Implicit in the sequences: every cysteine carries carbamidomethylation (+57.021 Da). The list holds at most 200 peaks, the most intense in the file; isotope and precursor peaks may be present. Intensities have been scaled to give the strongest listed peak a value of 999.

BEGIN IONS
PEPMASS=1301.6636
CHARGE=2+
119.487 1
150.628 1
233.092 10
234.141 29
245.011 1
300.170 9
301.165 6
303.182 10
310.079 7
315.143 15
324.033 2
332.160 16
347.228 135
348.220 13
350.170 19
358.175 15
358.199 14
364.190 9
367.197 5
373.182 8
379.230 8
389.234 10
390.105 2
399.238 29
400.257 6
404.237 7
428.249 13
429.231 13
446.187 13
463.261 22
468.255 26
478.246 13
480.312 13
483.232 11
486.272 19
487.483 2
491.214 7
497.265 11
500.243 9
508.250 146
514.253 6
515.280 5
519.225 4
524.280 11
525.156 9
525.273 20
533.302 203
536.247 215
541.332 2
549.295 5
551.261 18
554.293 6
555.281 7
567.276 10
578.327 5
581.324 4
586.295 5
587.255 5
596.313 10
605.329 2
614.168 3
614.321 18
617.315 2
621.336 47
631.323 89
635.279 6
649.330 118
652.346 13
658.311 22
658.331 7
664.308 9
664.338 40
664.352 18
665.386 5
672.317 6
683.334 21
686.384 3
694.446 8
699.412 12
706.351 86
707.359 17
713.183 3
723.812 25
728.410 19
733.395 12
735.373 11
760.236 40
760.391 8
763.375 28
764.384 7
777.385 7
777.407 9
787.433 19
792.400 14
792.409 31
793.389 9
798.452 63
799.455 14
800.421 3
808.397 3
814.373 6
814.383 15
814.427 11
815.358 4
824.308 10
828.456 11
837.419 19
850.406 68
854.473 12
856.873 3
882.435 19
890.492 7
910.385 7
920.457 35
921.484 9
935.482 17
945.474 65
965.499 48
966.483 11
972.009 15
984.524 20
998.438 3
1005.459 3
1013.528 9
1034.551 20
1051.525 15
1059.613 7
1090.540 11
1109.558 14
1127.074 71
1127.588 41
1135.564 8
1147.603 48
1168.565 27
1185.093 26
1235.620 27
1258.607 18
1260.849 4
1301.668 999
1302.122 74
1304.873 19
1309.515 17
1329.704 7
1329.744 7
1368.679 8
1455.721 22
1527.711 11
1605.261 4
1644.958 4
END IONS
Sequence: YSVWIGGSILASLSTFQQMWISK - 99%
Modifications: none
Molecular formula: C122H184N28O33S
Precursor mass error: -6.7 ppm
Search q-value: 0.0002
Precursor neutral mass: 2601.313 Da
Residues the ladder does not order: Y1-V3, I9-A11, L13-S14, T15-F16, S22-K23
Interpreted peaks: 234.141 is y2 | 347.228 is y3 | 533.302 is y4 | 664.352 is y5 | 792.409 is y6 | 920.457 is y7 | 1168.565 is y9 | 1368.679 is y11 | 1455.721 is y12 | 1127.074 is y20^2 | 350.170 is b3 | 536.247 is b4 | 649.330 is b5 | 706.351 is b6 | 763.375 is b7 | 850.406 is b8 | 1147.603 is b11 | 233.092 is b2-H2O | 332.160 is b3-H2O | 631.323 is b5-H2O | 945.474 is b9-H2O | 1329.704 is b13-H2O | 508.250 is a4 | 621.336 is a5 | 735.373 is a7 | 1301.668 is parent^2 | 300.170 is int WI | 373.182 is int SVW | 399.238 is int VWI | 707.359 is b6 M+1 | 764.384 is b7 M+1

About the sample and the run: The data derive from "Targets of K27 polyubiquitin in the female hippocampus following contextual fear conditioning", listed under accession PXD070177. The sample analysed here came from Rattus norvegicus. Experimental condition: strain: Sprague-Dawley; material: dorsal hippocampus CA1; extract: K27 polyubiquitin immunoprecipitation; sex: female. The peptides result from digestion with trypsin. Acquisition instrument: Bruker Daltonics timsTOF series.